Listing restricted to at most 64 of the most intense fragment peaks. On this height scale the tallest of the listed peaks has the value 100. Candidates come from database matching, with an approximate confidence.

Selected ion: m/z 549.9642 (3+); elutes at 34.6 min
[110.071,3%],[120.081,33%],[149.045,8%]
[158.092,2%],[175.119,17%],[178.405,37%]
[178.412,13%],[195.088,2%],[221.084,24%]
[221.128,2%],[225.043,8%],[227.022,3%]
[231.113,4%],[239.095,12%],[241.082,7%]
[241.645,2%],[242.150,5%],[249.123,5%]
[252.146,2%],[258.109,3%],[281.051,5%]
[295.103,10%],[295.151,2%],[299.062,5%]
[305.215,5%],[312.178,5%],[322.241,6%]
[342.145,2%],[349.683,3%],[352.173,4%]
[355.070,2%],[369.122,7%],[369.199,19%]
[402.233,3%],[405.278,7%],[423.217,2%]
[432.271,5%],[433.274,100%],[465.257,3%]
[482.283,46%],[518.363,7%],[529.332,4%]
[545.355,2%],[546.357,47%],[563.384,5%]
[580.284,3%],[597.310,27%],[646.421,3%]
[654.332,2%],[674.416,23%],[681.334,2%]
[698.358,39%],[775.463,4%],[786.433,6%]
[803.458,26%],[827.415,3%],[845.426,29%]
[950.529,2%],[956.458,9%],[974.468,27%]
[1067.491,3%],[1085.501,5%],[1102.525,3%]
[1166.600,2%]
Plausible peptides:
1. (+304.21)-QLQEFTDLGHR (prob. 99%)
Molecular formula: C66[13C]7H115N19[15N]2O22
Calculated mass: 1646.8701 Da
Backbone bonds with an ion: 10 of 10
Protein match: Protein phosphatase 1 regulatory subunit 37 (PPP1R37, O75864)
Organism: Homo sapiens
Neutral mass: 1646.871 Da
Residues whose order the peaks leave open: none
Peak assignments: 175.119 (y1), 312.178 (y2), 369.199 (y3), 482.283 (y4), 241.645 (y4(2+)), 597.310 (y5), 698.358 (y6), 349.683 (y6(2+)), 845.426 (y7), 423.217 (y7(2+)), 974.468 (y8), 1102.525 (y9), 433.274 (b1), 546.357 (b2), 674.416 (b3), 803.458 (b4), 950.529 (b5), 1166.600 (b7), 158.092 (y1-NH3), 295.151 (y2-NH3), 352.173 (y3-NH3), 465.257 (y4-NH3), 580.284 (y5-NH3), 681.334 (y6-NH3), 827.415 (y7-H2O), 956.458 (y8-H2O), 1085.501 (y9-NH3), 529.332 (b2-NH3), 786.433 (b4-NH3), 405.278 (a1), 518.363 (a2), 646.421 (a3), 775.463 (a4), 195.088 (int. GH), 221.128 (int. FT-CO), 231.113 (int. FT-H2O), 242.150 (int. LQ), 249.123 (int. FT), 258.109 (int. QE), 110.071 (imm. H), 120.081 (imm. F), 305.215 (whole tag)

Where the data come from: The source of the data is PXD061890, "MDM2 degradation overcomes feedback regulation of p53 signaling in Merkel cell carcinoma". The sample comes from Homo sapiens. The sample was digested using trypsin. Spectra from Orbitrap Fusion Lumos, fragmentation method HCD.